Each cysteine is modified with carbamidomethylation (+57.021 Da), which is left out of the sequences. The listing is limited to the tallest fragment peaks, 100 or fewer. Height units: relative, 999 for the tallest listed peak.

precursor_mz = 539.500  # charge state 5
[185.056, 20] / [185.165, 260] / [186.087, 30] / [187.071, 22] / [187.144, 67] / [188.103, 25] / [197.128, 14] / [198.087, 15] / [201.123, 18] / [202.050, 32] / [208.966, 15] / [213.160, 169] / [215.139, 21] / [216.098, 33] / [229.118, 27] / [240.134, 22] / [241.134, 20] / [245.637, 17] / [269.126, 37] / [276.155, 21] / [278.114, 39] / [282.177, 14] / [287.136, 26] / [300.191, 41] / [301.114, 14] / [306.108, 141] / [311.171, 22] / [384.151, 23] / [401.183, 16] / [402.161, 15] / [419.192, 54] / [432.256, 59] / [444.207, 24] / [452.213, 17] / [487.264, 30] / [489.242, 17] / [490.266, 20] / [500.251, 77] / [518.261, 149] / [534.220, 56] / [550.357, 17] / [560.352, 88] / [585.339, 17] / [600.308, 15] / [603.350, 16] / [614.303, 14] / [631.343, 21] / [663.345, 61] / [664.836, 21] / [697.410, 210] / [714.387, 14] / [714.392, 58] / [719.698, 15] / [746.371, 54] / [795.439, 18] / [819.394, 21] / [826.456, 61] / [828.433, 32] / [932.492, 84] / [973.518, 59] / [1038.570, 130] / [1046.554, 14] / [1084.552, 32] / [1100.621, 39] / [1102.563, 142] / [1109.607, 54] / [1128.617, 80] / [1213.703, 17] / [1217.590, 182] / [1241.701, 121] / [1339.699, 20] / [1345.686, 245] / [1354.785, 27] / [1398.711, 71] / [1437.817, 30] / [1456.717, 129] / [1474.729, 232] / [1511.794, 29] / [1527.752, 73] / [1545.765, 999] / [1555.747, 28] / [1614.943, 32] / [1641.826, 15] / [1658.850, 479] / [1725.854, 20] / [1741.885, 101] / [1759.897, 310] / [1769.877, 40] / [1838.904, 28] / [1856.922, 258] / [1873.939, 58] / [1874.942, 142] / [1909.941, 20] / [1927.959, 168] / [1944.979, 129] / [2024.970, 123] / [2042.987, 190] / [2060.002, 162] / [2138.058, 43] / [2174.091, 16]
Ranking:
  LRVAPEEHPVLLTEAPLNPKANRE [0.90]
Mods: none
Matched intensity: 10%
Bond coverage: 10 of 23
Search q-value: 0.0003
Measured neutral mass: 2692.464 Da
Order not fixed by the main ion series: L1-E7, P9-V10, T13-E14, P16-L17, P19-K20, A21-E24
Annotation:
* 1038.570 = y9
* 1241.701 = b11
* 932.492 = b8
* 1128.617 = b10
* 1109.607 = y10
* 1100.621 = a10
* 828.433 = y7
* 1437.817 = b13-H2O
* 1354.785 = b12
* 287.136 = y2-NH3
* 1339.699 = y12
* 795.439 = b7
* 489.242 = y4
* 1213.703 = a11
* 401.183 = y3-NH3
* 600.308 = y5-NH3
* 714.387 = y6

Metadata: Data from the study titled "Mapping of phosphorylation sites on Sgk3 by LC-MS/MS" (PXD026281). This one is from Homo sapiens. Experimental condition: strain: HEK 293T cells (expression host); material: purified recombinant Sgk3 protein; extract: GluC digest. For digestion, Glu-C was used. Instrument used: Q Exactive. Where isotope peaks gave a fragment's charge, it was converted to its singly charged m/z.